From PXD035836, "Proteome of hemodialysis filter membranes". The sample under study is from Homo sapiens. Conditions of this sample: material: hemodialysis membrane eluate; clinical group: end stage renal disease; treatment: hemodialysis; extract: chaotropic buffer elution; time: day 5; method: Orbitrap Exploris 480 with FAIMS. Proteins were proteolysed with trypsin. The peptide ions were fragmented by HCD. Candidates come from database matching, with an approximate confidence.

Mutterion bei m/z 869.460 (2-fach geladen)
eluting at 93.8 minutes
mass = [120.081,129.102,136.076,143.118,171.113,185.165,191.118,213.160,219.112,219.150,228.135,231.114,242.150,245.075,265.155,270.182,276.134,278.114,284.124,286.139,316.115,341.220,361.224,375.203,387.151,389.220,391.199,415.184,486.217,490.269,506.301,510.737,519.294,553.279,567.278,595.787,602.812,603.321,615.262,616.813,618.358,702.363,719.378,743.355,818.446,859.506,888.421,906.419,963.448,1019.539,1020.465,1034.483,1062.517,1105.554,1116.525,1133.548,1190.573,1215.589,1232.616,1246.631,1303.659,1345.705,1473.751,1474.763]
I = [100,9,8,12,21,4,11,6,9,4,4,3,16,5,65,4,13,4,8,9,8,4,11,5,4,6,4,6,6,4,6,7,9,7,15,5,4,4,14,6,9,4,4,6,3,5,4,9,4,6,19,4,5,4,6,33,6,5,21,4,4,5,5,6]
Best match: VADEAEKYNLVLGAFV, probability 99%
PTMs: none | Chemical formula: C80H124N18O25 | Calculated mass: 1736.8985 Da | Bond coverage: 12 of 15 | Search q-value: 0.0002 | From protein: Ficolin-2 (FCN2, Q15485) | Location: 212-227 | Species: Homo sapiens | Specificity: one end was not made by the enzyme | Order not fixed by the main ion series: V1-A2, G13-A14, F15-V16
Fragment ions: 120.081 = imm(F), 136.076 = imm(Y), 143.118 = a(2), 171.113 = b(2), 185.165 = internal-LV-CO, 191.118 = internal-AF-CO, 213.160 = internal-LV, 219.112 = internal-AF, 228.135 = internal-NL, 242.150 = internal-LGA, 245.075 = internal-DE, 265.155 = y(2), 270.182 = internal-VLG, 276.134 = internal-GAF, 278.114 = internal-YN, 286.139 = b(3), 316.115 = internal-ADE, 341.220 = internal-VLGA, 375.203 = y(4)-H2O, 387.151 = internal-ADEA, 389.220 = internal-LGAF, 391.199 = internal-YNL, 415.184 = b(4), 486.217 = b(5), 490.269 = internal-YNLV, 506.301 = y(5), 510.737 = b(9) 2+, 519.294 = internal-KYNL, 567.278 = b(10) 2+, 615.262 = b(6), 616.813 = b(11) 2+, 743.355 = b(7), 888.421 = b(8)-H2O, 906.419 = b(8), 1020.465 = b(9), 1105.554 = a(10), 1116.525 = b(10)-NH3, 1133.548 = b(10), 1215.589 = b(11)-NH3, 1232.616 = b(11), 1345.705 = b(12), 1473.751 = b(14), 1474.763 = b(14) iso1